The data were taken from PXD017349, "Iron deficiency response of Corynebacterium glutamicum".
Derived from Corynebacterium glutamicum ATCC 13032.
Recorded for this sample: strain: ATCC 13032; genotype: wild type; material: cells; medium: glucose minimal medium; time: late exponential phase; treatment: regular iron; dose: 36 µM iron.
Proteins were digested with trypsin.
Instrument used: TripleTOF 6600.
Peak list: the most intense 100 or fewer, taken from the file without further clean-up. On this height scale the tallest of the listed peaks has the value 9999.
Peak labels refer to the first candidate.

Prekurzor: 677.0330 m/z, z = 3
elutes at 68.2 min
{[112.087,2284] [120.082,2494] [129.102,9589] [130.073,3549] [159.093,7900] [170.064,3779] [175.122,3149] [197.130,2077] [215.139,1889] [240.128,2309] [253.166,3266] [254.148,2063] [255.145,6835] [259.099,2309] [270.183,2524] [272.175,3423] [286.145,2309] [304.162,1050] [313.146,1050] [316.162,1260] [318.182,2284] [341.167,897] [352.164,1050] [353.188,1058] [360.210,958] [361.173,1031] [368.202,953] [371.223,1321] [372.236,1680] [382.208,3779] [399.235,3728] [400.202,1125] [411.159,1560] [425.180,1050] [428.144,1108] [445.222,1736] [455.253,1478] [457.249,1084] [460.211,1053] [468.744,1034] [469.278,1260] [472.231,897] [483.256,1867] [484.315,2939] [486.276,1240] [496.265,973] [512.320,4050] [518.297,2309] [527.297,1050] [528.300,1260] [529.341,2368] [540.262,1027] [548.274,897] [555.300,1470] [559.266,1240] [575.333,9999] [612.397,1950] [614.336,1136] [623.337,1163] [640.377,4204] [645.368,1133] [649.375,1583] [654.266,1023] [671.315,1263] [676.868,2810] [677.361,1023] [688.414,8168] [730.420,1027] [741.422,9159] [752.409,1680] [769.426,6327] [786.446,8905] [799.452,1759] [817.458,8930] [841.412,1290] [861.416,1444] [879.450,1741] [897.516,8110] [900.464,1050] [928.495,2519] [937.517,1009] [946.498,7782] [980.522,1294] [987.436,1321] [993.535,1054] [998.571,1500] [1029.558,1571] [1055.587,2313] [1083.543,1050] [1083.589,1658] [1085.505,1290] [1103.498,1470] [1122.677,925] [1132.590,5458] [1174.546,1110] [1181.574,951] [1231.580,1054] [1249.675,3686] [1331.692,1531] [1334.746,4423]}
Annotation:
* 175.122 = y1 +R
* 272.175 = y2 +P
* 575.333 = y5 +GFV
* 688.414 = y6 +I
* 817.458 = y7 +E
* 946.498 = y8 +E
* 1132.590 = y9 +W
* 399.235 = b3 +LRE
* 512.320 = b4 +L
* 640.377 = b5 +Q
* 769.426 = b6 +E
* 897.516 = b7 +K
* 1083.589 = b8 +W
* 879.450 = b14++
* 255.145 = y2-NH3
* 799.452 = y7-H2O
* 928.495 = y8-H2O
* 253.166 = b2-NH3
* 382.208 = b3-NH3
* 752.409 = b6-NH3
* 741.422 = a6
* 197.130 = internal VP
* 318.182 = internal IGF
* 527.297 = internal RELQ
* 112.087 = immonium R-NH3
* 120.082 = immonium F
* 159.093 = immonium W
Peptide call: LRELQEKWEEIGFVPR (prob. 0.99)
Modifications: none; Chemical formula: C93H145N25O26; Precursor mass error: -1.0 ppm; Explained intensity: 49%; Backbone bonds with an ion: 11 of 15; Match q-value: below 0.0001; Source protein: DNA repair ATPase (cgR_1776, A0AB72VBL6); Order taken from the database: L1-E3, G12-V14